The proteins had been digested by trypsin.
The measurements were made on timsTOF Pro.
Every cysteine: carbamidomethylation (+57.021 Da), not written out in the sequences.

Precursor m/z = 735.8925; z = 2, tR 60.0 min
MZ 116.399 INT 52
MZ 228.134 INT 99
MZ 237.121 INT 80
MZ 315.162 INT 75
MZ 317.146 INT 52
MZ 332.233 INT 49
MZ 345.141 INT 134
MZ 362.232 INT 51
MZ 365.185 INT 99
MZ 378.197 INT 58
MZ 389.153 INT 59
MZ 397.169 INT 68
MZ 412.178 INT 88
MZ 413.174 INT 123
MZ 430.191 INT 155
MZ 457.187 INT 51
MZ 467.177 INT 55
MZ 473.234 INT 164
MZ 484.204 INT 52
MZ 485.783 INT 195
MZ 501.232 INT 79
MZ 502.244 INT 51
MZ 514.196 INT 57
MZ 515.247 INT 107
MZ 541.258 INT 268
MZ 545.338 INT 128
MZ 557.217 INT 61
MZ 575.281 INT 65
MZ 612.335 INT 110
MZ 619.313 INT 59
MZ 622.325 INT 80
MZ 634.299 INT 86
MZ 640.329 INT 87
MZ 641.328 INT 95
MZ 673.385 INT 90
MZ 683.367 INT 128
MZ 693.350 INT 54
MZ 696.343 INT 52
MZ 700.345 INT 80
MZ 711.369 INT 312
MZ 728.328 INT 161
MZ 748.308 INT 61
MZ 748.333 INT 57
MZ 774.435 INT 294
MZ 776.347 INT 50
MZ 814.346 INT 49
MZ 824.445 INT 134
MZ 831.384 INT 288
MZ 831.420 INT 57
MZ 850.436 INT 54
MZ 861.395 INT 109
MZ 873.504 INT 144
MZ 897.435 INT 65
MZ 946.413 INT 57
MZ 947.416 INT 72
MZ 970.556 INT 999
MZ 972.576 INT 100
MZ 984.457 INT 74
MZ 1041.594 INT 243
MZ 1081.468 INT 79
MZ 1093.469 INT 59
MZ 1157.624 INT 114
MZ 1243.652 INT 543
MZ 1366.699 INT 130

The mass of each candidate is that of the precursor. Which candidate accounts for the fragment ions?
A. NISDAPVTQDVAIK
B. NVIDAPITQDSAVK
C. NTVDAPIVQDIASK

A, peptide NISDAPVTQDVAIK. Tally of matched b and y ions: 13 for A, 1 for B and 8 for C.

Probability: 0.99
Matched peaks: b_2+ 228.134; b_3+ 315.162; internal TQD 345.141; b_4-H2O+ 412.178; b_4-NH3+ 413.174; b_4+ 430.191; a_5+ 473.234; b_5-NH3+ 484.204; y_9++ 485.783; b_5+ 501.232; internal PVTQD 541.258; y_5+ 545.338; y_12++ 622.325; internal PVTQDV 640.329; y_6+ 673.385; y_7+ 774.435; y_8+ 873.504; y_9+ 970.556; y_10+ 1041.594; y_12+ 1243.652